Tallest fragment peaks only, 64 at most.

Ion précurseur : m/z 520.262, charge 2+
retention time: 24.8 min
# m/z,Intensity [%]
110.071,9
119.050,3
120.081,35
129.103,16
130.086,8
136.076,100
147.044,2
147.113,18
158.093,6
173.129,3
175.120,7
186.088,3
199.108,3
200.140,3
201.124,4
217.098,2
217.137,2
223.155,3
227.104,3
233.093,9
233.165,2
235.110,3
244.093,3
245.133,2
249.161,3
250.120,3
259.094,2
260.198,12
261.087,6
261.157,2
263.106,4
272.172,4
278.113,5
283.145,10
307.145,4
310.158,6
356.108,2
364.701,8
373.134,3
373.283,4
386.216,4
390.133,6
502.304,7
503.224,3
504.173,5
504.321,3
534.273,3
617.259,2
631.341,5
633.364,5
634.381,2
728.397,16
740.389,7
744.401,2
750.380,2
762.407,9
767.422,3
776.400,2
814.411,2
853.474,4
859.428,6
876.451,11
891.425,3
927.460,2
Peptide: YNEEMILK
Conf.: 99%
PTMs: none
Chemical formula: C46H74N10O15S
Calculated monoisotopic mass: 1038.5056 Da
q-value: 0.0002
Marked peaks: 147.113 = y1 +K | 260.198 = y2 +L | 373.283 = y3 +I | 504.321 = y4 +M | 633.364 = y5 +E | 762.407 = y6 +E | 876.451 = y7 +N | 278.113 = b2 +YN | 129.103 = y1-H2O | 130.086 = y1-NH3 | 744.401 = y6-H2O | 859.428 = y7-NH3 | 261.087 = b2-NH3 | 390.133 = b3-NH3 | 250.120 = a2 | 217.137 = internal-MI-CO | 244.093 = internal-NE | 245.133 = internal-MI | 259.094 = internal-EE | 373.134 = internal-NEE | 136.076 = imm Y

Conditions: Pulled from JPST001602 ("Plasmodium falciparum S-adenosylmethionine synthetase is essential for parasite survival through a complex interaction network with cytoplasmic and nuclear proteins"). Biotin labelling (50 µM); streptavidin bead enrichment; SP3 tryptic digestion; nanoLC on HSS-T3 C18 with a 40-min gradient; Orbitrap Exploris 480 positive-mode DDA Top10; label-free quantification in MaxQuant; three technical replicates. Sample details: organism: Plasmodium falciparum; strain: NF54; extract: streptavidin pull-down of biotinylated proteins; method: nanoLC-MS/MS Orbitrap Exploris 480 DDA positive mode. Digestion protease: trypsin. Fragment ions were generated by HCD.